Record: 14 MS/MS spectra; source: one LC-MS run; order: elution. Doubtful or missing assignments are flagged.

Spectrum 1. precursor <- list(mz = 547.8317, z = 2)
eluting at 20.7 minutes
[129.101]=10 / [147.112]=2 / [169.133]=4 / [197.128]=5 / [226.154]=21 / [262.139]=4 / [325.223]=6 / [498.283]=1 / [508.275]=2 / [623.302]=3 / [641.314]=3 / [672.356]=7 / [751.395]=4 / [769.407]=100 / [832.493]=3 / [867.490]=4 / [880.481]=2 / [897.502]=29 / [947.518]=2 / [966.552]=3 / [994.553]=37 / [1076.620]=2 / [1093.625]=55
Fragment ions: y1 (147.112) | y7 (867.490) | y8 (966.552) | y1-18 (129.101)
Top hit: KVLEVHIEK
Probability correct: 0.90
Molecular formula: C50H87N13O14; Matched intensity: 6%; Cleavages seen: 3 of 8
Probably mixed in: VPKPPAIEDK, charge 2, m/z 547.32; its peaks: b2 (197.128) | y2 (262.139) | b3 (325.223) | y6 (672.356) | y7 (769.407) | b8 (832.493) | y8 (897.502) | b9 (947.518) | y9 (994.553)

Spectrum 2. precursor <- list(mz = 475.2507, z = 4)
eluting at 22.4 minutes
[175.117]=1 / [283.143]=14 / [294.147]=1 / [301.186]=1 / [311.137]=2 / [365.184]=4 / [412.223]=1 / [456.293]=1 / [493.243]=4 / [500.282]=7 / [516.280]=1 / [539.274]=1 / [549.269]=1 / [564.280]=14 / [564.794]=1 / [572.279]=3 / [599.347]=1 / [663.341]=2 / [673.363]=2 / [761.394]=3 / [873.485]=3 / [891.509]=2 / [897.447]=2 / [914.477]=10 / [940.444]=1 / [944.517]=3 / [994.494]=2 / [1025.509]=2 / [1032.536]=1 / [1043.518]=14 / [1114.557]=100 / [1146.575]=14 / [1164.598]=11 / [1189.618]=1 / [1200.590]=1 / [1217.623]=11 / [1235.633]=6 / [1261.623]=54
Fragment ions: y2 (294.147) | y3 (365.184) | y4 (493.243) | y5 (564.280) | y6 (663.341) | b8 (891.509) | b11 (1164.598) | b12 (1235.633) | y3-64 (301.186) | y5-64 (500.282) | y6-64 (599.347) | b7-17 (761.394) | b8-18 (873.485) | b10-17 (1032.536) | b10-18(2+) (516.280) | b12-18 (1217.623)
Top hit: QLKDHGVIASDAVAQAM[Oxidation]K
Probability correct: 0.90
Molecular formula: C80H136N24O27S; Matched intensity: 24%; Cleavages seen: 7 of 17
Probably mixed in: YFAESVRPGNER, charge 3, m/z 475.57; its peaks: y1 (175.117) | b2 (311.137) | y5 (572.279) | y8 (914.477) | y9 (1043.518) | y10 (1114.557) | y11 (1261.623)

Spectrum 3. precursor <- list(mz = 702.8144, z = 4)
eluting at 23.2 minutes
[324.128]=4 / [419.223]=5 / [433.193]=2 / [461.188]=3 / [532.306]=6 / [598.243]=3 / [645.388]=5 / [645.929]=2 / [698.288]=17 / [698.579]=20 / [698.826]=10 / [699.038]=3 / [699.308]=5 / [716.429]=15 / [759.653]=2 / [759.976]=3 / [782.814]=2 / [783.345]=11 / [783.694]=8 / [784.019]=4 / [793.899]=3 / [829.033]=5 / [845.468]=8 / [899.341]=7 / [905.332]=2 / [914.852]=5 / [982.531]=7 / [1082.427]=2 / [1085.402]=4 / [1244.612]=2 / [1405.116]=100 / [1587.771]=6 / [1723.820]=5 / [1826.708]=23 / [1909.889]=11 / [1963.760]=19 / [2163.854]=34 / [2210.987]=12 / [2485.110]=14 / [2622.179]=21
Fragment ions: y4 (419.223) | y5 (532.306) | y6 (645.388) | y7 (716.429) | y8 (845.468) | y9 (982.531) | y11 (1244.612) | y14(2+) (793.899) | y15 (1723.820) | y17 (1909.889) | y20 (2210.987) | y21(3+) (783.345) | y22 (2485.110) | y22(3+) (829.033) | y23 (2622.179) | b3 (324.128) | b4 (461.188) | b5 (598.243) | b8 (899.341) | b10 (1085.402) | b14(2+) (782.814) | b16 (1826.708) | b17 (1963.760) | b18(3+) (698.288) | b19 (2163.854) | b19(2+) (1082.427) | b20(3+) (759.653) | b16-17(2+) (905.332) | a4 (433.193)
Top hit: DAHHHGEDGEHNVEFDHEAIIGNTK
Probability correct: 0.99
Molecular formula: C118H170N38O43; Matched intensity: 60%; Cleavages seen: 14 of 24

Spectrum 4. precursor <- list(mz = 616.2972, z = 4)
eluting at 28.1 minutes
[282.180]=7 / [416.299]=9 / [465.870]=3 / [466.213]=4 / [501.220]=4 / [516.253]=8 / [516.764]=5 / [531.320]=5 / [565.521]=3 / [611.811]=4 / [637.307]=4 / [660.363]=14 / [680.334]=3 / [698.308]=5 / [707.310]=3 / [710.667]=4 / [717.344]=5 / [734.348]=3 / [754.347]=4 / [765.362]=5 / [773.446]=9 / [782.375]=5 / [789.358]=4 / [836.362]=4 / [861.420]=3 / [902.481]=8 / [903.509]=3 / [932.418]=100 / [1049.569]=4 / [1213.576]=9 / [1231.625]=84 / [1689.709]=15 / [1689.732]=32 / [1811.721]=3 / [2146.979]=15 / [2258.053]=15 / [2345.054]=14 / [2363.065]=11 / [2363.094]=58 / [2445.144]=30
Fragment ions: y3 (416.299) | y4 (531.320) | y5 (660.363) | y6 (773.446) | y7 (902.481) | y8 (1049.569) | y19 (2363.094) | b6 (680.334) | b8 (932.418) | b12(2+) (707.310) | b14 (1689.732) | y8-17(2+) (516.764) | y18-18 (2258.053) | y19-18 (2345.054) | b12-18(2+) (698.308) | b14-18(2+) (836.362)
Top hit: VSQHLDHDNEHTFEIEDLRK
Probability correct: 0.90
Molecular formula: C105H160N32O37; Matched intensity: 55%; Cleavages seen: 9 of 19

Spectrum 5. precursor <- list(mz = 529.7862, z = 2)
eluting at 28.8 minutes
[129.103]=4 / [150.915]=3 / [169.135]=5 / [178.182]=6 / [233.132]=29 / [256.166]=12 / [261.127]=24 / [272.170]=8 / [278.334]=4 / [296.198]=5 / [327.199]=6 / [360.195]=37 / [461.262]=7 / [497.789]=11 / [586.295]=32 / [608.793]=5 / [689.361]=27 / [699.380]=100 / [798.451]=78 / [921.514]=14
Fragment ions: no ion series assigned
Top hit: unidentified

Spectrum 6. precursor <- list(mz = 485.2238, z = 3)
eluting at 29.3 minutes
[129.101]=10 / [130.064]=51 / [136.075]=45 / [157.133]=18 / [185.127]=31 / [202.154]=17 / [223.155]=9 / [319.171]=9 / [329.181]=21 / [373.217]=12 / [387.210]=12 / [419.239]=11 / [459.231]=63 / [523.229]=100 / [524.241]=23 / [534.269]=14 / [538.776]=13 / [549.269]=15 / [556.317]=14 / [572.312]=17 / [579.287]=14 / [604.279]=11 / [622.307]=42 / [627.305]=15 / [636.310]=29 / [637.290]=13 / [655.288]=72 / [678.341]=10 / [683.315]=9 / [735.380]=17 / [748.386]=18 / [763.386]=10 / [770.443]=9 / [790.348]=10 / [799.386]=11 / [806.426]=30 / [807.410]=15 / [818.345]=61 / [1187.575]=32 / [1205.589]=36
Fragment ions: y3 (319.171) | y5 (523.229) | y6 (636.310) | y7 (799.386) | b5 (524.241) | b6 (655.288) | b7 (818.345) | y5-64 (459.231) | y6-64 (572.312) | y7-64 (735.380) | a2 (223.155) | a7 (790.348) | immonium Y (136.075)
Top hit: HIDTGMYLGM[Oxidation]SGR
Probability correct: 0.90
Molecular formula: C60H96N18O20S2; Matched intensity: 48%; Cleavages seen: 5 of 12

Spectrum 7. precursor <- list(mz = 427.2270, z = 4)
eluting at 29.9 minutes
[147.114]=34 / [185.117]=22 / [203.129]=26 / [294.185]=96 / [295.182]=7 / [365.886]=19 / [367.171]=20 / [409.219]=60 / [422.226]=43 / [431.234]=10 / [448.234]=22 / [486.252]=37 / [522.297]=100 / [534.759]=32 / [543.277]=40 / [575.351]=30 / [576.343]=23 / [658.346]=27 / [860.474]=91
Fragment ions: y1 (147.114) | y2 (294.185) | y4 (522.297) | b7(2+) (422.226) | b8(2+) (486.252) | b9(2+) (543.277) | b9-17(2+) (534.759)
Top hit: KRDEINSQNVIDFK
Probability correct: 0.90
Molecular formula: C73H120N22O25; Matched intensity: 52%; Cleavages seen: 6 of 13

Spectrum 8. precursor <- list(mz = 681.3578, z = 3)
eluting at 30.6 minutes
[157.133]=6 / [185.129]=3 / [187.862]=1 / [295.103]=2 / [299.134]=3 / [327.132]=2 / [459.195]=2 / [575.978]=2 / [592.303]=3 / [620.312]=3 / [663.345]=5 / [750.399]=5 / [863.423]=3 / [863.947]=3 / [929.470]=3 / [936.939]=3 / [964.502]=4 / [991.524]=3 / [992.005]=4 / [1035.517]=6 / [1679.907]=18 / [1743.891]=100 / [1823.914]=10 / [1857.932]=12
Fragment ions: y13(2+) (750.399) | y15 (1743.891) | y16 (1857.932) | y16(2+) (929.470) | b2 (185.129) | b10-64 (964.502) | a2 (157.133)
Top hit: ALNPM[Oxidation]VDISADREPLKEK
Probability correct: 0.60

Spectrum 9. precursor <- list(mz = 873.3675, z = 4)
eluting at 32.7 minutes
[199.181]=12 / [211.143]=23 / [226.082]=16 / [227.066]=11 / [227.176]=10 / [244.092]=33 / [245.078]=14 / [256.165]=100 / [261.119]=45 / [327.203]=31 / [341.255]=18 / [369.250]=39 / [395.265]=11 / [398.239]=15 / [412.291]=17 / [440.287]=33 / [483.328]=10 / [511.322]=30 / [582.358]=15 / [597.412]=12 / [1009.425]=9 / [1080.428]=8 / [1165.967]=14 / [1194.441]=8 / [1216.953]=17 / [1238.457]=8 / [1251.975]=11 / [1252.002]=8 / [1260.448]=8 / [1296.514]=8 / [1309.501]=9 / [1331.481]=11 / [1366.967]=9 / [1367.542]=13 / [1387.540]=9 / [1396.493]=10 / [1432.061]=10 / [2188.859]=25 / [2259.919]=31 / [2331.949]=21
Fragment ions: y2 (261.119) | b3 (256.165) | b4 (369.250) | b5 (440.287) | b6 (511.322) | b7 (582.358) | y2-17 (244.092) | a4 (341.255) | a5 (412.291) | a6 (483.328) | int LAAA (327.203)
Top hit: AALLAAAAQQQHQQLEEQHDDDDGDGDDDENQ
Probability correct: 0.60

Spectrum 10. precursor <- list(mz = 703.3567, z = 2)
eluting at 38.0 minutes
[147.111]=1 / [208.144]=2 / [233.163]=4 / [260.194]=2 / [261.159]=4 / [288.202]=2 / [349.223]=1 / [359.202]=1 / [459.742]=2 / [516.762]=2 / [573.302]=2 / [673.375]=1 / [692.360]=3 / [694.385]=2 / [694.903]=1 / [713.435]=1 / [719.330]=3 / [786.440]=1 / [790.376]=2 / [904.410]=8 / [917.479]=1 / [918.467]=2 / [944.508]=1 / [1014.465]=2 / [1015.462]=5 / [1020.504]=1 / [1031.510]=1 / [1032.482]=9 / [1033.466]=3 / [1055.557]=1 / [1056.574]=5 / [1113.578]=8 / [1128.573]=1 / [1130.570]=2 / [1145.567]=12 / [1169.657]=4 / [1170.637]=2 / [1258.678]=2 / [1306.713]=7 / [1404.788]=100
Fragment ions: y2 (288.202) | y6 (719.330) | y7 (790.376) | y8 (904.410) | y9 (1032.482) | y10 (1145.567) | b2 (261.159) | y9-18 (1014.465) | a2 (233.163)
Top hit: FIIQNANSDDLR
Probability correct: 0.90
Molecular formula: C60H96N18O21; Matched intensity: 21%; Cleavages seen: 6 of 11

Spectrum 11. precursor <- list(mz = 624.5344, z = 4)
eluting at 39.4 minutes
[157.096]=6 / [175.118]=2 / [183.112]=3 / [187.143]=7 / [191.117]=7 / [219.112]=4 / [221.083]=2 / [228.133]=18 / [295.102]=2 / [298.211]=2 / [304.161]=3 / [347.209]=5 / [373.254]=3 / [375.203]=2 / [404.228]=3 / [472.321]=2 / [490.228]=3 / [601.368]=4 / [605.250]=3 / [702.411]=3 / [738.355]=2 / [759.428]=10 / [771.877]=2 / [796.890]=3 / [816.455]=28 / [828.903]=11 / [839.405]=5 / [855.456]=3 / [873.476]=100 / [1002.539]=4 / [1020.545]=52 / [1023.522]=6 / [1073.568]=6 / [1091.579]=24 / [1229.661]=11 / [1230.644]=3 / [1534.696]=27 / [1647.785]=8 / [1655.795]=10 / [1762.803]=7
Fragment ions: y1 (175.118) | y2 (304.161) | y4 (490.228) | y5 (605.250) | b13 (1534.696) | b14 (1647.785) | b15 (1762.803)
Top hit: KLSEEEAADRFEEIDQDADER
Probability correct: 0.90
Molecular formula: C102H159N29O44; Matched intensity: 13%; Cleavages seen: 7 of 20

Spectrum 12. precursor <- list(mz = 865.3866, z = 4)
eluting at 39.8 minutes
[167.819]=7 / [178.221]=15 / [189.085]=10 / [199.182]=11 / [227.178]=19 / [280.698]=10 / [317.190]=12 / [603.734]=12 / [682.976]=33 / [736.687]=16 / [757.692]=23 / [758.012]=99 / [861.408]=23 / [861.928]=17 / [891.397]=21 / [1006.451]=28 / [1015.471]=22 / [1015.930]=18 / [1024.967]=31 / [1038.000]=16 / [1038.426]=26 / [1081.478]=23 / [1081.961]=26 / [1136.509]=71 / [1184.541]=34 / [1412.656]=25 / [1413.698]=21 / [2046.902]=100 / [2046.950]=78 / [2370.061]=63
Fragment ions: y7 (891.397) | y17 (2046.902) | y17(3+) (682.976) | y18(2+) (1081.478) | b2 (189.085) | b11 (1184.541) | b13 (1412.656)
Top hit: STGVVHIDMDELDPERQNESSNNDNEEKEK
Probability correct: 0.60

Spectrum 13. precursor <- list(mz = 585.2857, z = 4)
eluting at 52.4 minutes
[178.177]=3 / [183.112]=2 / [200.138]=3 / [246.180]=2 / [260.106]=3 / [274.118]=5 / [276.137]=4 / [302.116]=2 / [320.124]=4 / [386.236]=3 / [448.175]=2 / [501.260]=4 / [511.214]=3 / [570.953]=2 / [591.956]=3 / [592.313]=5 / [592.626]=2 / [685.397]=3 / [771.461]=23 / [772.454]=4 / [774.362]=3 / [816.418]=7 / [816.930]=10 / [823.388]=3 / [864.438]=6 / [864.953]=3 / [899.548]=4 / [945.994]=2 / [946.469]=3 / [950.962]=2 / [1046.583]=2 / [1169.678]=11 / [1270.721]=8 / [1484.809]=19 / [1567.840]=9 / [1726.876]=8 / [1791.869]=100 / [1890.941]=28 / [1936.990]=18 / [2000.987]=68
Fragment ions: y2 (246.180) | y7 (771.461) | y7(2+) (386.236) | y8 (899.548) | y11 (1270.721) | y12(2+) (685.397) | y13 (1484.809) | y14(2+) (816.418) | y15 (1791.869) | y16 (1890.941) | y16(2+) (945.994) | b3 (320.124) | b4 (448.175) | y14-64 (1567.840) | y17-18 (2000.987) | b3-18 (302.116) | int VC[Carbamidomethyl] (260.106) | int FQ (276.137)
Top hit: DGFQVC[Carbamidomethyl]M[Oxidation]DVSHFKPSELVVK
Probability correct: 0.99
Molecular formula: C103H160N26O32S2; Matched intensity: 74%; Cleavages seen: 10 of 19

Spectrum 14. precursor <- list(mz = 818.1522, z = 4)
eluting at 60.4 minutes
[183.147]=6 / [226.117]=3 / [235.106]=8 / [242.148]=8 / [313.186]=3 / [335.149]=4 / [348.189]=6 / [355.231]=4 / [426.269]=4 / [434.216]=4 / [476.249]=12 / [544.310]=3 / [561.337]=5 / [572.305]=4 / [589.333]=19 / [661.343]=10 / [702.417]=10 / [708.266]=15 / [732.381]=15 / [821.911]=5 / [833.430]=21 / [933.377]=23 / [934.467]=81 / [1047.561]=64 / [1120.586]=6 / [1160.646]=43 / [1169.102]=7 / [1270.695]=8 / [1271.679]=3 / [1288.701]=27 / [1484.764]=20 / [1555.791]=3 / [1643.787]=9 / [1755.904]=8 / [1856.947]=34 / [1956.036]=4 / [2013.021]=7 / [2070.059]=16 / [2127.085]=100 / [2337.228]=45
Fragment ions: y12 (1484.764) | y13 (1555.791) | y14(2+) (821.911) | y15 (1755.904) | y16 (1856.947) | y17 (1956.036) | y18 (2013.021) | y19 (2070.059) | y20 (2127.085) | y21(2+) (1120.586) | y22 (2337.228) | y22(2+) (1169.102) | b6 (708.266) | b8 (933.377) | int PQ (226.117)
Top hit: NPYM[Oxidation]DAPQPIGGGVTISAPHMHAFALEYLR
Probability correct: 0.90
Molecular formula: C147H221N39O42S2; Matched intensity: 44%; Cleavages seen: 12 of 29
Probably mixed in: YAIQLITTANLVC[Carbamidomethyl]R, charge 2, m/z 818.45; its peaks: b2 (235.106) | y2 (335.149) | b3 (348.189) | y3 (434.216) | b4 (476.249) | b5 (589.333) | y5 (661.343) | b6 (702.417) | y6 (732.381) | y7 (833.430) | y9 (1047.561) | y10 (1160.646) | y11 (1288.701)

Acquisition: The sample was prepared from Drosophila melanogaster. Conditions of this sample: strain: S2 cells; material: nuclear extract; extract: immunoprecipitation eluate. The peptides come from proteins digested with trypsin. The mass spectrometer was Orbitrap Fusion Lumos.